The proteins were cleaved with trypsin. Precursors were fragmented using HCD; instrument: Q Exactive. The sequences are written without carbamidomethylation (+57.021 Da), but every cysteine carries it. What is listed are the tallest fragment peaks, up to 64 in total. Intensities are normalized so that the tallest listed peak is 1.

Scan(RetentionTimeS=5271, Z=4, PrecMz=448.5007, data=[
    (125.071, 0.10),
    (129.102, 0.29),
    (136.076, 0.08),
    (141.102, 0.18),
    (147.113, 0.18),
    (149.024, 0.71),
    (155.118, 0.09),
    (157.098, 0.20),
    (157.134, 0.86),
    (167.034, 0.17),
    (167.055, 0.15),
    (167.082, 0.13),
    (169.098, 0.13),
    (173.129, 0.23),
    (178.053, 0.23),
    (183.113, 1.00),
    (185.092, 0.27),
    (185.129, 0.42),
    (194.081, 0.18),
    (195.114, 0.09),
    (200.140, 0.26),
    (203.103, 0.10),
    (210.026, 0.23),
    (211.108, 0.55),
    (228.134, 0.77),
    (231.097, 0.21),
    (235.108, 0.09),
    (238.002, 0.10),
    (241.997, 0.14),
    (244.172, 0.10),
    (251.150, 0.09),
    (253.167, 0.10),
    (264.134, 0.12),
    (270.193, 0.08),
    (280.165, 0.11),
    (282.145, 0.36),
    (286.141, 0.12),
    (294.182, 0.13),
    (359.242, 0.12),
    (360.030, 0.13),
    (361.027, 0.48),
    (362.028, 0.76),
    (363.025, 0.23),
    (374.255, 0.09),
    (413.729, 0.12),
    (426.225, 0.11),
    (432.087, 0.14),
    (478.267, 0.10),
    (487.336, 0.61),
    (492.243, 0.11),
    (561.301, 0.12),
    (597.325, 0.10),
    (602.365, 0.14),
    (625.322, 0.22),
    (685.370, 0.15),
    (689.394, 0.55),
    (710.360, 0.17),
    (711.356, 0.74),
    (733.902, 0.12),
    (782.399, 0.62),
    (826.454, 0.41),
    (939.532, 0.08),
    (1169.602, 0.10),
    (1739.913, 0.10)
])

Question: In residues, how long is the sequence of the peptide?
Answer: A total of 16 residues.

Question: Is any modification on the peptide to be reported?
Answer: None.

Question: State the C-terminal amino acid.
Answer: It is lysine (K).

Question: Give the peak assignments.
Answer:
* 129.10 = y1-H2O
* 147.11 = y1
* 200.14 = a2
* 211.11 = b2-NH3
* 228.13 = b2
* 244.17 = y4²⁺
* 264.13 = PPS-H2O internal
* 282.15 = PPS internal
* 374.26 = y3
* 413.73 = y7²⁺
* 487.34 = y4
* 492.24 = b5-NH3
* 602.37 = y5
* 625.32 = PPSITE internal
* 685.37 = y12²⁺
* 689.39 = y6
* 733.90 = y13²⁺
* 826.45 = y7
* 939.53 = y8

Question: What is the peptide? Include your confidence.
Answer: LNPPSITELHSDLRAK
Probability correct: 99%

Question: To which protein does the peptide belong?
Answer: Uncharacterized protein (LtaPh_3658400, A0A640L1K6, Leishmania tarentolae), residues 246 to 261.

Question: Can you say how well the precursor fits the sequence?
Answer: Since the calculated m/z is 448.4994, the error works out to +2.8 ppm.